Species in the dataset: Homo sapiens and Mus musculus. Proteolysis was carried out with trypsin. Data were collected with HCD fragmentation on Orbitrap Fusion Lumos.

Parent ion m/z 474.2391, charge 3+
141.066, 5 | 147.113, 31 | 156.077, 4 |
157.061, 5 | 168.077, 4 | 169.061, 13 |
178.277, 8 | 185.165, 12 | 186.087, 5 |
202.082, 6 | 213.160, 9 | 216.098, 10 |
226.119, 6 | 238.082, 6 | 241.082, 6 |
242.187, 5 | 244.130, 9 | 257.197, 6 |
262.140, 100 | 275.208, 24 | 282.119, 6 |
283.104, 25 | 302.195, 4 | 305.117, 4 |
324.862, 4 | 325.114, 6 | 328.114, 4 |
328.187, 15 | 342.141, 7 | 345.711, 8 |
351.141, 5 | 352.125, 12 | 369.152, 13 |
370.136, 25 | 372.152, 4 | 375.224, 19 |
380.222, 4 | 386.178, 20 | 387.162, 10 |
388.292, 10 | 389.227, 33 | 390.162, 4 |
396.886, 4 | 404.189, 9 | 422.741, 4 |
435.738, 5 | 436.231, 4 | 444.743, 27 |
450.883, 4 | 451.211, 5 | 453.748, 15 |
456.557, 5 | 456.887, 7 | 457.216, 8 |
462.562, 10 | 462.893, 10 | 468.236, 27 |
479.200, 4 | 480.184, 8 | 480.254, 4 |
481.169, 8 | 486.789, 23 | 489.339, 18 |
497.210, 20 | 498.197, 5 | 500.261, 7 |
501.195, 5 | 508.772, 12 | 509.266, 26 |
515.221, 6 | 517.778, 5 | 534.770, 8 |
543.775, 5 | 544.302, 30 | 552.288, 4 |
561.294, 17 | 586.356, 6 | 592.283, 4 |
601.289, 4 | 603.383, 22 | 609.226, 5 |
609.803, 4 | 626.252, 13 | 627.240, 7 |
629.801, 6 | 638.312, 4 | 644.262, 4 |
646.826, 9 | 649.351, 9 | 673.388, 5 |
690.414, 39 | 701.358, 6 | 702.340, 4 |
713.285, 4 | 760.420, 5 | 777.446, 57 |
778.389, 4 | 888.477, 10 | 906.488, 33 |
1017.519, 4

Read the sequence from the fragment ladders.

Precursor neutral mass is 1419.695 Da (m/z 474.2391, charge state 3+).

y-ion series, C-terminus onward, starting at 19.018 (water plus a proton):
y1 147.113: +128.095 = K
y2 275.208: +128.095 = K
y3 388.292: +113.084 = L/I
y4 489.339: +101.047 = T
y5 603.383: +114.044 = N
y6 690.414: +87.031 = S
y7 777.446: +87.032 = S
y8 906.488: +129.042 = E
Delta mass, final y ion to intact peptide (MH+): 514.21 = an unassigned stretch

For the b series, read from the N-terminus and start from a proton (1.007):
b2 186.087: +185.080 = a gap (could be A + N, or G + Q, in either order)
b4 387.162: +201.075 = a gap (could be N + S, in either order)
b5 515.221: +128.059 = Q
b6 644.262: +129.041 = E

Sequence with mass gaps: <185.080><201.075>QESSNTLKK. Mass does not tell L from I, so L stands for either.

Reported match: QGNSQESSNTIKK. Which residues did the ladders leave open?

QG accounts for the 185.080 gap (calc. 185.080).
NS accounts for the 201.075 gap (calc. 201.075).
Peptide mass: 1419.695 Da (calculated).

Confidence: 99%
Annotation:
| m/z | ion |
|---|---|
| 147.11 | y1 |
| 168.08 | b2-H2O |
| 169.06 | b2-NH3 |
| 186.09 | b2 |
| 202.08 | internal NS |
| 216.10 | internal SQ |
| 242.19 | internal IK |
| 257.20 | y2-H2O |
| 275.21 | y2 |
| 282.12 | b3-H2O |
| 283.10 | b3-NH3 |
| 302.20 | y5++ |
| 345.71 | y6++ |
| 369.15 | b4-H2O |
| 370.14 | b4-NH3 |
| 380.22 | y7-H2O++ |
| 387.16 | b4 |
| 388.29 | y3 |
| 389.23 | y7++ |
| 390.16 | internal SSNT |
| 444.74 | y8-H2O++ |
| 453.75 | y8++ |
| 468.24 | precursor-H2O+++ |
| 489.34 | y4 |
| 497.21 | b5-H2O |
| 498.20 | b5-NH3 |
| 508.77 | y9-H2O++ |
| 509.27 | y9-NH3++ |
| 515.22 | b5 |
| 517.78 | y9++ |
| 552.29 | y10-H2O++ |
| 561.29 | y10++ |
| 586.36 | y5-NH3 |
| 603.38 | y5 |
| 609.80 | y11-NH3++ |
| 626.25 | b6-H2O |
| 627.24 | b6-NH3 |
| 638.31 | y12-NH3++ |
| 644.26 | b6 |
| 646.83 | y12++ |
| 673.39 | y6-NH3 |
| 690.41 | y6 |
| 713.29 | b7-H2O |
| 760.42 | y7-NH3 |
| 777.45 | y7 |
| 888.48 | y8-H2O |
| 906.49 | y8 |
| 1017.52 | y9-NH3 |